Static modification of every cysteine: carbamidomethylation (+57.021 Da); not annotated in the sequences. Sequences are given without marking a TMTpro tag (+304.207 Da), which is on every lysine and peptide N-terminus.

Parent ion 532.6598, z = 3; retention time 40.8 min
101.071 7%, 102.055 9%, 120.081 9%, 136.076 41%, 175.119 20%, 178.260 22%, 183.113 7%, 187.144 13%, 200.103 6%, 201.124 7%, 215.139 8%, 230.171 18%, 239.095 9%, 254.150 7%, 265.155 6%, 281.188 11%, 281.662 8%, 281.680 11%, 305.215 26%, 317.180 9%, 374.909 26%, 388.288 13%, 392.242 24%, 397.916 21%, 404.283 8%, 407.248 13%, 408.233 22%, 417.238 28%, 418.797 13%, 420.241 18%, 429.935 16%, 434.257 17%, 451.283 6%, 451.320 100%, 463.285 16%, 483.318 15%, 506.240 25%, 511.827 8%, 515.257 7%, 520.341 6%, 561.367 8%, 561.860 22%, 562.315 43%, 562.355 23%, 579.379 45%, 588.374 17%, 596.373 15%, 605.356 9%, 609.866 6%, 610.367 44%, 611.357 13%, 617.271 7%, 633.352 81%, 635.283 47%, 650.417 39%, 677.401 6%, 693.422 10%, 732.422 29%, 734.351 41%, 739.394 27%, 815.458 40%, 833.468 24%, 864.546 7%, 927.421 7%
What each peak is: 451.320 y1, 579.379 y2, 650.417 y3, 864.546 y5, 434.257 b1, 562.315 b2, 633.352 b3, 732.422 b4, 833.468 b5, 561.367 y2-H2O, 562.355 y2-NH3, 281.680 y2-NH3++, 815.458 b5-H2O, 605.356 a3, 101.071 Q immonium, 102.055 E immonium, 305.215 cleaved tag
Proposed sequence: EQAVTLAQK
Posterior probability: 0.99
Modified residues: only the fixed ones; Chemical formula: C58[13C]14H124N14[15N]4O21; Monoisotopic mass: 1594.9540 Da; Share of listed intensity explained: 41%; Cleavages seen: 8 of 8; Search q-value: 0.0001; From protein: Succinate--CoA ligase [ADP-forming] subunit beta, mitochondrial (Sucla2, Q9Z2I9); Species: Mus musculus; Neutral mass: 1594.958 Da

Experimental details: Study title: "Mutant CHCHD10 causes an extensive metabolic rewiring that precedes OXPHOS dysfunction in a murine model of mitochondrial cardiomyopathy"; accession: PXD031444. The sample was obtained from Mus musculus. The sample: material: heart. Enzymatic digestion was performed using trypsin. Acquired on Orbitrap Fusion Lumos with HCD.